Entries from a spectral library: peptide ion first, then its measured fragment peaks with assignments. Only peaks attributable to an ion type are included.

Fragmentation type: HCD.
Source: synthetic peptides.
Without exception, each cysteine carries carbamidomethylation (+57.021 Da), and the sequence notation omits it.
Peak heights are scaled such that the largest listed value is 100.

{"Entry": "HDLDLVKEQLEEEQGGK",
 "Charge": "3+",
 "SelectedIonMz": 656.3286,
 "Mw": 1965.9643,
 "ms2": {"110.071": [100, "immonium H"], "129.102": [87, "y1-H2O"], "130.086": [7, "y1-NH3"], "147.113": [16, "y1"], "195.113": [11, "y4²⁺"], "201.123": [8, "int. DL-CO"], "204.134": [13, "y2"], "229.118": [8, "int. DL"], "240.098": [10, "int. EQ-H2O"], "253.093": [75, "b2"], "258.106": [9, "int. EQ"], "261.156": [37, "y3"], "342.202": [11, "int. LDL"], "344.145": [19, "int. DLD"], "348.165": [16, "b3-H2O"], "366.176": [12, "b3"], "371.201": [11, "y4-H2O"], "372.187": [17, "y4-NH3"], "389.213": [24, "y4"], "457.229": [14, "int. DLDL"], "466.744": [21, "b8-H2O²⁺"], "475.751": [22, "b8²⁺"], "481.204": [48, "b4"], "500.241": [13, "y5-H2O"], "518.257": [23, "y5"], "539.782": [13, "b9²⁺"], "566.294": [19, "a5"], "594.288": [78, "b5"], "637.815": [34, "y11²⁺"], "647.293": [42, "y6"], "650.326": [16, "precursor-H2O³⁺"], "650.658": [33, "precursor-NH3³⁺"], "665.362": [24, "a6"], "675.345": [6, "b6-H2O"], "687.349": [8, "y12²⁺"], "693.356": [97, "b6"], "743.892": [10, "y13²⁺"], "758.329": [15, "y7-H2O"], "776.343": [61, "y7"], "801.400": [13, "y14²⁺"], "821.446": [7, "b7"], "857.948": [24, "y15²⁺"], "889.426": [60, "y8"], "906.946": [7, "y16-NH3²⁺"], "915.460": [34, "y16²⁺"], "932.485": [8, "b8-H2O"], "999.467": [10, "y9-H2O"], "1000.459": [25, "y9-NH3"], "1017.483": [26, "y9"], "1128.520": [9, "y10-H2O"], "1129.500": [7, "y10-NH3"], "1146.526": [52, "y10"], "1274.621": [23, "y11"]}}
Reliability: confident, 99%

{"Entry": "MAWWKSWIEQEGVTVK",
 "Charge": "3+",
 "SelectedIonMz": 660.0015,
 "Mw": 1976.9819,
 "ms2": {"104.053": [28, "immonium M"], "129.102": [28, "y1-H2O"], "130.086": [9, "y1-NH3"], "147.113": [24, "y1"], "159.091": [100, "immonium W"], "175.090": [63, "a2"], "203.084": [33, "b2"], "246.181": [13, "y2"], "258.123": [8, "int. AW"], "274.120": [10, "int. SW"], "315.181": [17, "int. WK"], "345.172": [17, "int. WW-CO"], "347.228": [33, "y3"], "371.711": [7, "y7-H2O²⁺"], "373.165": [15, "int. WW"], "389.164": [20, "b3"], "402.215": [6, "int. WKS"], "480.214": [6, "b7-NH3²⁺"], "503.318": [37, "y5"], "588.293": [8, "int. WWKS"], "614.348": [8, "y6-H2O"], "632.359": [37, "y6"], "693.381": [6, "y12-H2O²⁺"], "702.377": [36, "y12²⁺"], "742.415": [10, "y7-H2O"], "743.390": [20, "y7-NH3"], "760.419": [27, "y7"], "786.912": [9, "y13-NH3²⁺"], "795.415": [25, "y13²⁺"], "871.446": [16, "y8-H2O"], "888.460": [16, "y14²⁺"], "889.463": [71, "y8"], "923.983": [11, "y15²⁺"], "924.480": [14, "y15²⁺ isotope"], "976.455": [10, "b7"], "1002.548": [24, "y9"], "1188.623": [15, "y10"], "1257.646": [7, "y11-H2O"], "1275.659": [46, "y11"], "1403.763": [12, "y12"]}}
Reliability: confident, 99%

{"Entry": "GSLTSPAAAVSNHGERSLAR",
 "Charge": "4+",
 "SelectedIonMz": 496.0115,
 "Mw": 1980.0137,
 "ms2": {"110.072": [91, "immonium H"], "145.061": [12, "b2"], "175.120": [26, "y1"], "240.135": [45, "b3-H2O"], "258.145": [14, "b3"], "311.173": [11, "int. PAAA"], "512.607": [17, "y15³⁺"], "520.272": [10, "y9²⁺"], "563.790": [50, "y10²⁺"], "613.324": [52, "y11²⁺"], "648.840": [48, "y12²⁺"], "649.346": [52, "y12²⁺ isotope"], "675.850": [10, "y13-NH3²⁺"], "684.361": [100, "y13²⁺"], "711.371": [17, "y14-NH3²⁺"], "719.878": [76, "y14²⁺"], "768.410": [26, "y15²⁺"], "811.915": [11, "y16²⁺"]}}
Reliability: confident, 99%

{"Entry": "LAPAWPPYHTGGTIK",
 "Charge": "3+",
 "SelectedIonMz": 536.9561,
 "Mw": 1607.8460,
 "ms2": {"110.072": [21, "immonium H"], "129.102": [31, "y1-H2O"], "130.086": [16, "y1-NH3"], "136.076": [11, "immonium Y"], "141.102": [58, "int. AP-CO"], "147.113": [35, "y1"], "157.134": [46, "a2"], "159.092": [100, "immonium W"], "169.097": [75, "int. AP"], "185.129": [26, "b2"], "215.139": [8, "int. TI"], "230.128": [8, "int. AW-CO"], "256.145": [14, "int. WP-CO"], "258.123": [20, "int. AW"], "260.196": [10, "y2"], "284.138": [10, "int. WP"], "348.195": [8, "y7-H2O²⁺"], "355.176": [39, "int. PAW"], "357.201": [13, "y7²⁺"], "358.176": [9, "int. PPY"], "452.228": [18, "int. PAWP"], "475.291": [10, "y5"], "475.582": [68, "y13³⁺"], "478.254": [10, "y9-H2O²⁺"], "487.258": [43, "y9²⁺"], "495.237": [8, "int. PPYH"], "526.779": [45, "y10-H2O²⁺"], "576.336": [33, "y6"], "619.819": [8, "y11-H2O²⁺"], "620.312": [46, "y11-NH3²⁺"], "628.824": [39, "y11²⁺"], "664.343": [10, "y12²⁺"], "695.379": [6, "y7-H2O"], "712.346": [14, "int. PAWPPY"], "712.869": [8, "y13²⁺"], "713.388": [28, "y7"], "876.460": [12, "y8"], "955.503": [9, "y9-H2O"], "973.510": [76, "y9"], "1052.553": [11, "y10-H2O"], "1070.561": [87, "y10"]}}
Reliability: confident, 99%

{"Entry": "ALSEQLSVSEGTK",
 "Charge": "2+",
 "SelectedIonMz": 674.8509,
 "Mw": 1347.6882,
 "ms2": {"147.113": [3, "y1"], "157.133": [56, "a2"], "185.128": [36, "b2"], "189.087": [6, "int. SE-CO"], "199.071": [4, "int. SE-H2O"], "217.082": [15, "int. SE"], "242.150": [4, "int. QL"], "254.150": [7, "b3-H2O"], "258.109": [2, "int. EQ"], "272.160": [15, "b3"], "305.182": [12, "y3"], "327.129": [4, "int. SEQ-H2O"], "345.140": [21, "int. SEQ"], "373.210": [3, "a4"], "383.192": [13, "b4-H2O"], "401.203": [6, "b4"], "434.224": [8, "y4"], "458.224": [9, "int. LSEQ"], "465.748": [9, "y9-H2O²⁺"], "474.754": [9, "y9²⁺"], "511.251": [7, "b5-H2O"], "512.238": [3, "b5-NH3"], "521.257": [42, "y5"], "529.261": [13, "b5"], "573.786": [10, "y11-H2O²⁺"], "582.791": [9, "y11²⁺"], "614.351": [3, "a6"], "620.325": [22, "y6"], "624.335": [5, "b6-H2O"], "639.333": [4, "y12²⁺"], "642.346": [11, "b6"], "665.846": [18, "precursor-H2O²⁺"], "689.344": [3, "y7-H2O"], "707.356": [100, "y7"], "711.372": [3, "b7-H2O"], "810.436": [3, "b8-H2O"], "820.440": [70, "y8"], "930.483": [4, "y9-H2O"], "931.473": [15, "y9-NH3"], "948.499": [45, "y9"], "1059.532": [3, "y10-H2O"], "1077.542": [21, "y10"], "1146.561": [7, "y11-H2O"], "1147.549": [5, "y11-NH3"], "1164.574": [78, "y11"]}}
Reliability: confident, 99%